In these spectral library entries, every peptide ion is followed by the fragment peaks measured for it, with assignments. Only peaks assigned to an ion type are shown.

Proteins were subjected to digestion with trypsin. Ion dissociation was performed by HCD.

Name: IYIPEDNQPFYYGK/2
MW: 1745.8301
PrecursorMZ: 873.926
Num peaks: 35
120.081 55 Imm-F
129.103 115 y1-H2O
130.087 52 y1-NH3
136.076 494 Imm-Y
147.113 93 y1
186.124 39 y2-H2O
199.108 91 PE-CO internal
204.135 254 y2
217.135 40 PF-CO internal
227.103 125 PE internal
243.110 37 NQ internal
245.129 58 PF internal
249.160 999 a2
277.155 917 b2
342.131 126 PED internal
367.198 201 y3
408.193 112 PFY internal
456.171 85 PEDN internal
530.262 130 y4
571.257 36 PFYY internal
584.231 201 PEDNQ internal
670.309 36 y11-H2O 2+
670.795 31 y11-NH3 2+
671.292 33 y11-NH3 2+ 13C
677.326 37 y5
679.307 330 y11 2+
681.289 39 PEDNQP internal
735.856 37 y12 2+
774.384 547 y6
885.419 48 y7-NH3
902.439 41 y7
1016.484 59 y8
1131.510 147 y9
1260.552 91 y10
1357.607 564 y11
Match confidence: 99%